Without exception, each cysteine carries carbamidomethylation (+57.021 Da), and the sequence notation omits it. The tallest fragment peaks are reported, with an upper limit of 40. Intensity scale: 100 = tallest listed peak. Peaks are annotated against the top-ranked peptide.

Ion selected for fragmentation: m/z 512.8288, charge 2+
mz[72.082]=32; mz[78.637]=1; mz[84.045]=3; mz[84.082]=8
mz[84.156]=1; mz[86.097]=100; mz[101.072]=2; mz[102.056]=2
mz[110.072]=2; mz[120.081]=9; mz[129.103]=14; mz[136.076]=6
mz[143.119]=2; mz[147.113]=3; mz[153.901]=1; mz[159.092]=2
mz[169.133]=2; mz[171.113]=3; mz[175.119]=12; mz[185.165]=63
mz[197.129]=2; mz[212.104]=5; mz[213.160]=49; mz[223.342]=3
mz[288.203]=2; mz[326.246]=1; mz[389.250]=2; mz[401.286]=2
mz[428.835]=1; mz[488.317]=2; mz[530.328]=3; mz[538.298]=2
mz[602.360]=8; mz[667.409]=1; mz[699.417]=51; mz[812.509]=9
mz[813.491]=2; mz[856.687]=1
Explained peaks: 175.119 -> y1 | 288.203 -> y2 | 389.250 -> y3 | 488.317 -> y4 | 602.360 -> y5 | 699.417 -> y6 | 812.509 -> y7 | 213.160 -> b2 | 326.246 -> b3 | 185.165 -> a2 | 212.104 -> internal PN | 72.082 -> Imm-V | 86.097 -> Imm-L/I
Interpretation: VILPNVTLR (confidence 99%)
Chemical formula: C47H85N13O12
Calculated mass: 1023.6441 Da
Error: -1.0 ppm
Explained intensity: 81%
Cleavages seen: 7 of 8
Observed mass: 1023.643 Da
Residues whose order the peaks leave open: V1-I2

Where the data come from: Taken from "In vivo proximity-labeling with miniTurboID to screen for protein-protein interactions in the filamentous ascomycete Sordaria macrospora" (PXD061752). Taxonomy: Sordaria macrospora. The sample: material: mycelium, biotin affinity-enriched proteins; medium: Biomalt maize medium. Proteins were subjected to digestion with trypsin. Instrument for these spectra: Q Exactive HF. Fragment peaks have been charge-reduced to 1+ wherever their charge could be determined.